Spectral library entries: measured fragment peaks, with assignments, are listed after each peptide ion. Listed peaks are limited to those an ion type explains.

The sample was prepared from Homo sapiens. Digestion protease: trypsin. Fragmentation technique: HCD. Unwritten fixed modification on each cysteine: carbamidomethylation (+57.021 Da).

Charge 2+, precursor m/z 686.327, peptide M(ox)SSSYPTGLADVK
- 129.10 32 y1-H2O
- 130.09 9 y1-NH3
- 136.08 27 Y immonium
- 147.11 29 y1
- 171.08 27 b2-CH4SO
- 207.08 36 a2
- 217.06 21 b2-H2O
- 235.07 100 b2
- 246.18 38 y2
- 256.13 6 int. PTG
- 304.10 10 b3-H2O
- 322.11 10 b3
- 361.21 10 y3
- 369.21 5 int. PTGL
- 391.12 8 b4-H2O
- 440.25 8 int. PTGLA
- 545.33 5 y5
- 555.27 40 int. PTGLAD
- 602.35 10 y6
- 703.39 7 y7
- 782.44 7 y8-H2O
- 800.45 72 y8
- 1050.54 8 y10
Posterior probability: 0.99

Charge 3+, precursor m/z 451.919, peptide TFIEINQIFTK
- 101.07 11 Q immonium
- 102.06 4 E immonium
- 120.08 49 F immonium
- 129.10 24 y1-H2O
- 130.09 23 y1-NH3
- 147.11 30 y1
- 214.16 3 int. QI-CO
- 215.14 17 int. IE-CO
- 221.13 100 a2
- 225.12 5 int. IE-H2O
- 228.13 3 int. IN
- 230.15 10 y2-H2O
- 231.11 3 b2-H2O
- 233.17 15 int. FI-CO
- 242.15 4 int. QI
- 243.11 8 int. NQ
- 243.13 23 int. IE
- 248.16 36 y2
- 249.12 62 b2
- 261.16 7 int. FI
- 344.20 4 b3-H2O
- 362.21 15 b3
- 377.22 5 y3-H2O
- 390.20 3 int. FIE
- 395.23 40 y3
- 463.26 2 a4
- 473.24 6 b4-H2O
- 491.25 13 b4
- 508.31 11 y4
- 618.36 2 y5-H2O
- 619.35 12 y5-NH3
- 636.37 3 y5
- 750.42 3 y6
Posterior probability: 0.99

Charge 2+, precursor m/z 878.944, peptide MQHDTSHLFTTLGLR
- 101.07 8 Q immonium
- 104.05 25 M immonium
- 110.07 100 H immonium
- 120.08 6 F immonium
- 158.09 7 y1-NH3
- 175.12 34 y1
- 225.10 6 int. SH
- 243.08 9 b2-NH3
- 253.09 73 int. HD
- 260.11 10 b2
- 266.12 8 int. QH
- 328.20 6 y3-NH3
- 345.22 17 y3
- 354.14 11 int. HDT
- 379.16 14 b3-H2O
- 397.17 28 b3
- 441.17 10 int. HDTS
- 458.31 12 y4
- 512.19 20 b4
- 559.36 16 y5
- 613.24 8 b5
- 660.40 30 y6
- 680.87 7 y12^2+
- 682.26 7 b6-H2O
- 700.27 6 b6
- 740.39 11 y13-H2O^2+
- 749.39 35 y13^2+
- 804.42 6 y14-H2O^2+
- 804.92 11 y14-NH3^2+
- 807.47 70 y7
- 809.33 7 a7
- 837.33 8 b7
- 920.56 56 y8
- 950.42 7 b8
- 1057.62 46 y9
- 1144.65 40 y10
- 1227.69 7 y11-H2O
- 1245.70 52 y11
- 1342.71 6 y12-H2O
- 1360.72 44 y12
- 1497.78 17 y13
Posterior probability: 0.99